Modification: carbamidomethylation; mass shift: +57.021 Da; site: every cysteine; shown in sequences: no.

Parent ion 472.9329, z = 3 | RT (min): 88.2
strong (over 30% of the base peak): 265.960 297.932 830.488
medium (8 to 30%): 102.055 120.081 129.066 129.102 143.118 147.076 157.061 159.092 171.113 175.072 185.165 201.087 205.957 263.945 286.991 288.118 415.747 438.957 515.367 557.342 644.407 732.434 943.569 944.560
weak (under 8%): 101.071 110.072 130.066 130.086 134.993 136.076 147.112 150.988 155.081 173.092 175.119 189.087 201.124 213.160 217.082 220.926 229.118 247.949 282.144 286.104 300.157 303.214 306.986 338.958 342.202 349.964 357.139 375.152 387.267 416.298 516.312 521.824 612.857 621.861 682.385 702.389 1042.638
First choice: SSEAVIWEVLRK [99%]
Molecular formula: C64H105N17O19; Calculated monoisotopic mass: 1415.7773 Da; Precursor mass error: -0.3 ppm; Explained intensity: 38%; Backbone bonds with an ion: 10 of 11; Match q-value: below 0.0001; Measured neutral mass: 1415.777 Da; Order taken from the database: none
Matched peaks: {"y6": 830.488, "a2": 147.076, "y5": 644.407, "E immonium": 102.055, "W immonium": 159.092, "b2": 175.072, "y7": 943.569, "y4": 515.367, "internal-SEA": 288.118, "y9++": 557.342, "y1-H2O": 129.102, "b2-H2O": 157.061, "y6++": 415.747, "y3": 416.298, "internal-EAV": 300.157, "y1": 147.112, "b3-H2O": 286.104, "internal-EVL": 342.202, "y2": 303.214, "y1-NH3": 130.086, "internal-EAV-H2O": 282.144, "b4": 375.152, "b4-H2O": 357.139, "y8++": 521.824, "y8": 1042.638, "y10-H2O++": 612.857, "y10++": 621.861}

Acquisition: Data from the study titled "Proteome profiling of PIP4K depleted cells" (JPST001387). The sample originates from Homo sapiens. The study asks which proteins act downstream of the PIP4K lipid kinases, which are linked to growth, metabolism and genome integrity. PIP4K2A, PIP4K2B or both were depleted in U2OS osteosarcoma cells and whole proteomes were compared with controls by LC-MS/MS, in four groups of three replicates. Cleaved with trypsin. Measurements were performed with Q Exactive as the instrument.